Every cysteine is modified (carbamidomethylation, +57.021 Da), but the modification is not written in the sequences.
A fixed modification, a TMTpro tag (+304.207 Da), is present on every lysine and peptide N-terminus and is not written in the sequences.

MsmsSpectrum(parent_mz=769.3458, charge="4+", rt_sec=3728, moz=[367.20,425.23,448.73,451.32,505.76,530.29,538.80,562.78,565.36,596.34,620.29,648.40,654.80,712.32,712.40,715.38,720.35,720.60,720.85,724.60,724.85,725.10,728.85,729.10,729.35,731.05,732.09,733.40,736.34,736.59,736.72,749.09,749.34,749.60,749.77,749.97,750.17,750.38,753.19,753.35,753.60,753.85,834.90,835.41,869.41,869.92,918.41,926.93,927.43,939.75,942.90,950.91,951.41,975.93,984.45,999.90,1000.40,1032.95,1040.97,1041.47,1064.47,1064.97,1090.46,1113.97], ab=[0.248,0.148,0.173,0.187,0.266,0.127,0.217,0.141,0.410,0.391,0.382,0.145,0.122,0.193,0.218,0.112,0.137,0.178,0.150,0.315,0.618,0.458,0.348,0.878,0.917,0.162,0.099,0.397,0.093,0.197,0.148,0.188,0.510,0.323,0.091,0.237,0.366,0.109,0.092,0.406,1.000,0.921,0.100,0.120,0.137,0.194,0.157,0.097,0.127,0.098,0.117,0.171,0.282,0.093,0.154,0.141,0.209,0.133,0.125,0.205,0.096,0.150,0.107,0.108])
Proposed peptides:
1. YQHYNNDS(+79.97)DNTFDLNHM(+15.99)NK	98%
PTMs: phosphorylation on S8 and oxidation on M17 | Chemical formula: C116[13C]14H191N32[15N]4O46PS | Precursor mass error: +0.6 ppm | Intensity explained: 53% | Bond coverage: 12 of 18 | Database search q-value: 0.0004 | Source protein: Uncharacterized protein (PF3D7_1138700, Q8IHX8) | Location: 1196-1214
Annotation: 451.32 (y1), 565.36 (y2), 712.40 (y3), 425.23 (y4²⁺), 538.80 (y6²⁺), 834.90 (y11²⁺), 918.41 (y12²⁺), 596.34 (b2), 733.40 (b3), 367.20 (b3²⁺), 448.73 (b4²⁺), 505.76 (b5²⁺), 562.78 (b6²⁺), 620.29 (b7²⁺), 999.90 (b13²⁺), 648.40 (y3-CH4SO), 530.29 (y6-NH3²⁺), 869.41 (y12-H3PO4²⁺), 926.93 (y13-H3PO4²⁺), 1040.97 (y15-H3PO4²⁺), 715.38 (b3-H2O), 654.80 (b8-H3PO4²⁺), 712.32 (b9-H3PO4²⁺), 950.91 (b13-H3PO4²⁺), 1064.47 (b15-H3PO4²⁺), 753.35 (parent-CH4SO⁴⁺), 753.60 (parent-CH4SO⁴⁺ iso1), 753.85 (parent-CH4SO⁴⁺ iso2), 835.41 (y11²⁺ iso1), 869.92 (y12-H3PO4²⁺ iso1), 927.43 (y13-H3PO4²⁺ iso1), 951.41 (b13-H3PO4²⁺ iso1), 1000.40 (b13²⁺ iso1), 1041.47 (y15-H3PO4²⁺ iso1), 1064.97 (b15-H3PO4²⁺ iso1)

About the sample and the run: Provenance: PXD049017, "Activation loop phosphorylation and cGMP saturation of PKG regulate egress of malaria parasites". Sampled organism(s): Plasmodium falciparum 3D7. Sample conditions: strain: 3D7; material: schizonts; treatment: compound 2 for 2 h then washout for 15 min; extract: phosphopeptides (SMOAC TiO2 and Fe-NTA), high pH reversed-phase fraction; tmt mix: PKG-GFP control, pkg T695A and pkg T695E lines (rapamycin treated), 3 biological x 2 technical replicates; fraction: 4. The digest was prepared with trypsin. Instrument used: Orbitrap Eclipse. Fragmentation used: CID.